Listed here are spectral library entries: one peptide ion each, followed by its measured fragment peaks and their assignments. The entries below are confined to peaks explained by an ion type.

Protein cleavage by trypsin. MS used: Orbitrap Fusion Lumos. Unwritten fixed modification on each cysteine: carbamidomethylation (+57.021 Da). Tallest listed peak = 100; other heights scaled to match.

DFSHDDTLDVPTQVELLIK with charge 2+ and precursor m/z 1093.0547
110.071 25 imm H
129.102 6 y1-H2O
130.086 7 y1-NH3
147.113 14 y1
181.096 4 int. PT-H2O
197.103 4 int. SH-CO
199.107 4 int. PT
199.180 4 int. LL-CO
225.098 8 int. SH
227.175 5 int. LL
229.117 5 int. LD
235.108 4 a2
243.134 4 int. EL
253.093 7 int. HD
260.196 17 y2
263.103 3 b2
309.156 18 int. PTQ-H2O
327.167 33 int. PTQ
340.121 8 int. SHD
357.176 5 int. QVE
368.119 6 int. HDD
373.279 9 y3
426.234 19 int. VPTQ
455.151 5 int. SHDD
459.198 9 a4
469.179 9 b4-H2O
486.365 14 y4
487.194 16 b4
555.277 36 int. PTQVE
602.219 22 b5
615.405 12 y5
668.361 20 int. PTQVEL
714.476 5 y6
717.247 17 b6
800.281 15 b7-H2O
818.295 17 b7
913.365 10 b8-H2O
931.375 14 b8
1028.390 13 b9-H2O
1040.631 45 y9
1046.403 77 b9
1127.460 13 b10-H2O
1139.700 10 y10
1145.472 100 b10
1367.811 5 y12
1570.699 8 b14
Estimated confidence: 99%